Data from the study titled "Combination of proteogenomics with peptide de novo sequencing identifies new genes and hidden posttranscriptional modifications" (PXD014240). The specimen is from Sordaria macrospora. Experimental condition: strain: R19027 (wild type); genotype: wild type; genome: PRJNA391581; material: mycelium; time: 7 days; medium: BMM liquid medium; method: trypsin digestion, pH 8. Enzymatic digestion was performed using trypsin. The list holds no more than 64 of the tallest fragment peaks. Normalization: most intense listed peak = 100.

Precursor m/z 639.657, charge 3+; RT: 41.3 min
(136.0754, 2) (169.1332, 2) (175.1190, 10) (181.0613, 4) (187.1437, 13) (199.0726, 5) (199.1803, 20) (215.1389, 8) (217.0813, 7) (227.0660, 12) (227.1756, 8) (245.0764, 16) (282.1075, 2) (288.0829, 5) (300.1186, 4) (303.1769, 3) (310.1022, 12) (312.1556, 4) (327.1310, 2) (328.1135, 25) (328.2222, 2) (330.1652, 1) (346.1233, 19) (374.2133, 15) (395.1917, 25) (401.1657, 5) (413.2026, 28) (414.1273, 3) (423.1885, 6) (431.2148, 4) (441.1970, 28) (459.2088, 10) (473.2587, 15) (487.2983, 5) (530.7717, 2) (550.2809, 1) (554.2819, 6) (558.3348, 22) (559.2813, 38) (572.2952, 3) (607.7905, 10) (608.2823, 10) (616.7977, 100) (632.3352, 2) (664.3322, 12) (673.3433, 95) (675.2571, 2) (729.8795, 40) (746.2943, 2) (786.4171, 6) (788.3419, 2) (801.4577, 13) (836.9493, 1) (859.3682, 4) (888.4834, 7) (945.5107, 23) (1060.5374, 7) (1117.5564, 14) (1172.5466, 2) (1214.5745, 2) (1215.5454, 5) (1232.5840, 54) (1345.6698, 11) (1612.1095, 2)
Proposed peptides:
1) EDTIILN[+0.9840]GDGSKDAIAQR 99%
Modifications: deamidation on N7; Theoretical neutral mass: 1915.9487 Da; Source protein: Heat shock protein 60 (SMACR_02337, A0A8S8ZTK5); Protein positions: 351-368; Organism: Sordaria macrospora; Precursor neutral mass: 1915.949 Da
Peak identities: y1+ = 175.1190 | internal TI-CO = 187.1437 | internal II-CO = 199.1803 | internal TI = 215.1389 | a2+ = 217.0813 | b2-H2O+ = 227.0660 | internal II = 227.1756 | b2+ = 245.0764 | internal N[+0.9840]GD = 288.0829 | y2+ = 303.1769 | internal DTI-H2O = 312.1556 | b3-H2O+ = 328.1135 | internal TII = 328.2222 | internal DTI = 330.1652 | b3+ = 346.1233 | y3+ = 374.2133 | internal LN[+0.9840]GD = 401.1657 | a4+ = 431.2148 | b4-H2O+ = 441.1970 | b4+ = 459.2088 | y9++ = 473.2587 | y4+ = 487.2983 | y10++ = 530.7717 | y11-H2O++ = 550.2809 | b5-H2O+ = 554.2819 | y5+ = 558.3348 | y11++ = 559.2813 | b5+ = 572.2952 | y12-H2O++ = 607.7905 | y12-NH3++ = 608.2823 | y12++ = 616.7977 | y13-H2O++ = 664.3322 | y13++ = 673.3433 | y14++ = 729.8795 | y15++ = 786.4171 | y7+ = 801.4577 | y16++ = 836.9493 | y8+ = 888.4834 | y9+ = 945.5107 | y10+ = 1060.5374 | y11+ = 1117.5564 | y12-H2O+ = 1214.5745 | y12+ = 1232.5840 | y13+ = 1345.6698